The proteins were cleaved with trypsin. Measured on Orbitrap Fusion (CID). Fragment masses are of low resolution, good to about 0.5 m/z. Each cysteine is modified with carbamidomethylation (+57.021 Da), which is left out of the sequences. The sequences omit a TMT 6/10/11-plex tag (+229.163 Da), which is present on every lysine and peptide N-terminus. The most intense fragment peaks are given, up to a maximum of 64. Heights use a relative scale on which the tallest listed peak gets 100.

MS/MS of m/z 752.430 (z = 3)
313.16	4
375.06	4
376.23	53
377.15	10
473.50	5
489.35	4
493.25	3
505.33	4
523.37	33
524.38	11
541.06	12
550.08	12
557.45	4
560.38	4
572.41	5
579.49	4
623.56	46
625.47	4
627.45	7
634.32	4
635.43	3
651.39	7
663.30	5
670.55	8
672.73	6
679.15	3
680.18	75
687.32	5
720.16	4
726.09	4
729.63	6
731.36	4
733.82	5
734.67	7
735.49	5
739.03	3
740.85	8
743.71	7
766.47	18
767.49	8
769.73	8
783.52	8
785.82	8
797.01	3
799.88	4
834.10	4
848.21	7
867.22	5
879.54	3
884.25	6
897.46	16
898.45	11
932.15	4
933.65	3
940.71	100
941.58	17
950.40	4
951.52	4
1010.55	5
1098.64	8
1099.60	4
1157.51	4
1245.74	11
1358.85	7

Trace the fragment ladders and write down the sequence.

Charge 3+ and m/z 752.430 put the neutral mass of the precursor at 2254.268 Da.

y series | from C-terminus | start H2O + H+ (19.018):
y1 376.23: +357.21 = K(+229.16)
y2 523.37: +147.14 = F
y3 651.39: +128.02 = Q
y4 766.47: +115.08 = D
y5 897.46: +130.99 = M
y6 1010.55: +113.09 = L/I
Gap from the last y ion to MH+: 1244.73 = a gap, not read here

b ladder as read from the N-terminus, with a proton (1.007) as the base:
b? 557.45: +556.44 = a gap, not read here
b? 783.52: +226.07 = a gap (could be E + P, or L/I + L/I, in either order)
b? 1098.64: +315.12 = a gap (could be E + W, in either order)
b? 1245.74: +147.10 = F
b? 1358.85: +113.11 = L/I

Partial sequence: [556.44][226.07][315.12]FLMDQFK. L = Leu or Ile.

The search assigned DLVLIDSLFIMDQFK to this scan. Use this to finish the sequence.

- [TMT6plex]-DLV: calculated 556.342, observed 556.44
- LI: calculated 226.168, observed 226.07
- DSL: calculated 315.143, observed 315.12
The whole peptide comes to 2254.269 Da, against 2254.268 measured.

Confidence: high
Fragment matches: 376.23 -> y(1), 377.15 -> y(1) iso1, 493.25 -> b(7)++, 505.33 -> y(2)-H2O, 523.37 -> y(2), 524.38 -> y(2) iso1, 541.06 -> b(8)-H2O++, 550.08 -> b(8)++, 557.45 -> b(3), 579.49 -> y(7)++, 623.56 -> b(9)++, 651.39 -> y(3), 680.18 -> b(10)++, 766.47 -> y(4), 767.49 -> y(4) iso1, 783.52 -> b(5), 879.54 -> y(5)-H2O, 897.46 -> y(5), 898.45 -> y(5) iso1, 940.71 -> b(14)++, 1010.55 -> y(6), 1098.64 -> b(8), 1099.60 -> b(8) iso1, 1245.74 -> b(9), 1358.85 -> b(10)